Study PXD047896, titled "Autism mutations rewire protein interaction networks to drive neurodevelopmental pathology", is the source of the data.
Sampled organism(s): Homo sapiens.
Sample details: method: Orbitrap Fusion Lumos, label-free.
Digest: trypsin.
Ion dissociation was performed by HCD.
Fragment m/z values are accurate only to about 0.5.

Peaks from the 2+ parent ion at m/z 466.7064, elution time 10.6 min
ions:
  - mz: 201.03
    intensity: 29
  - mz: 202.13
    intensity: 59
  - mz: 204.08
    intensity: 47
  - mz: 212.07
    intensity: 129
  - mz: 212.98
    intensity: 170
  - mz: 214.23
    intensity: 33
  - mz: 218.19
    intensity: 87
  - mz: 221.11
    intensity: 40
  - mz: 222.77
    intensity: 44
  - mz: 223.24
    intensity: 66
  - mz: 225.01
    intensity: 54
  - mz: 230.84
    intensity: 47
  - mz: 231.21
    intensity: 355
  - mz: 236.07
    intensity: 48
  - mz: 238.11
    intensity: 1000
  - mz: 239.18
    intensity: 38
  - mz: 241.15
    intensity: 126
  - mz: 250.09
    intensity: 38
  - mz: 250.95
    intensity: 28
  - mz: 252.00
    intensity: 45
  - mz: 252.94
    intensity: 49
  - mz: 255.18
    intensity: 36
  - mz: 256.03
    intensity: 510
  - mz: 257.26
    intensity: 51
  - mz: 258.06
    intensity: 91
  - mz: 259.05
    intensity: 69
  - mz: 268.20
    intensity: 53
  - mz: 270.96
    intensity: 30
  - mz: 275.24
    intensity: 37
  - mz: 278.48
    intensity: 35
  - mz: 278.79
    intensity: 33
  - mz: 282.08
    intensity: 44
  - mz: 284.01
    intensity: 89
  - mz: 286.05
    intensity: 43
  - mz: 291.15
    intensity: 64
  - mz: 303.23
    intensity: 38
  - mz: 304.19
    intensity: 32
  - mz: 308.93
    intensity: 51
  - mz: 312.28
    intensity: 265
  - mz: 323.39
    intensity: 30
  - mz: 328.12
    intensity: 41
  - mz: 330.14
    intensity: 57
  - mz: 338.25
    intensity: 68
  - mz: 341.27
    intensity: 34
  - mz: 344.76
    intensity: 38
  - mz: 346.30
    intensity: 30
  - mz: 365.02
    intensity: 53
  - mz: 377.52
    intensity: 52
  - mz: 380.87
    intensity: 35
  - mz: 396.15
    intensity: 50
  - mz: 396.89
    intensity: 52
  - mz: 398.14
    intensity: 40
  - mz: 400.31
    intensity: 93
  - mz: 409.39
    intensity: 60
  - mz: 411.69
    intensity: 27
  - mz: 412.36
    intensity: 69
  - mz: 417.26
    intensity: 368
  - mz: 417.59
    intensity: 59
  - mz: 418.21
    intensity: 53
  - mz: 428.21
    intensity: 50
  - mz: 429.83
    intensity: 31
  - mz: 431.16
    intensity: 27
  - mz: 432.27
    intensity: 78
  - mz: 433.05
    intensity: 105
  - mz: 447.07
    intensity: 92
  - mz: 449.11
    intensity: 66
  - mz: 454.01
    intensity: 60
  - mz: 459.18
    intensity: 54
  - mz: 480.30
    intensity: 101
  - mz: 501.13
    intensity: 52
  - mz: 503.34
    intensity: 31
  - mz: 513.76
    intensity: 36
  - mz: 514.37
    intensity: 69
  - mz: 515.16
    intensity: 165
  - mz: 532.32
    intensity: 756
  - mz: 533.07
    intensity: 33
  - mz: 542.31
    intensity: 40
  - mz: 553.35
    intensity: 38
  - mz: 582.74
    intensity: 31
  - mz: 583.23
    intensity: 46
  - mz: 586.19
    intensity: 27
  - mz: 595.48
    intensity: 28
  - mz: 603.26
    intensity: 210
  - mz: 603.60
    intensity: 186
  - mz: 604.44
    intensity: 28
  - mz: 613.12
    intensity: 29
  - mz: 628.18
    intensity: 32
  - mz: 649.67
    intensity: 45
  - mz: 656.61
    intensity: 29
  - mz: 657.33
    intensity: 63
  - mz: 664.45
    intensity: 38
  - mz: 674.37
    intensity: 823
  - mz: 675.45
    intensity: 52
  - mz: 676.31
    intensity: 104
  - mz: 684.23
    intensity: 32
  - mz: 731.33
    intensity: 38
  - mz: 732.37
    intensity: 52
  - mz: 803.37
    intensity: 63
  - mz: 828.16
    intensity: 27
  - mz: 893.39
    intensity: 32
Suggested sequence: EEAADNQR, high, 99%
Molecular formula: C35H57N13O17; Monoisotopic mass: 931.3995 Da; Intensity explained: 35%; From protein: Coiled-coil domain-containing protein 8 (CCDC8, Q9H0W5); Measured neutral mass: 931.398 Da; Residues whose order the peaks leave open: Q7-R8
Peak identities: [(303.23, "y2"), (417.26, "y3"), (532.32, "y4"), (603.26, "y5"), (674.37, "y6"), (803.37, "y7"), (330.14, "b3"), (400.31, "y3-NH3"), (657.33, "y6-NH3"), (241.15, "b2-H2O"), (312.28, "b3-H2O"), (231.21, "a2"), (675.45, "y6 13C")]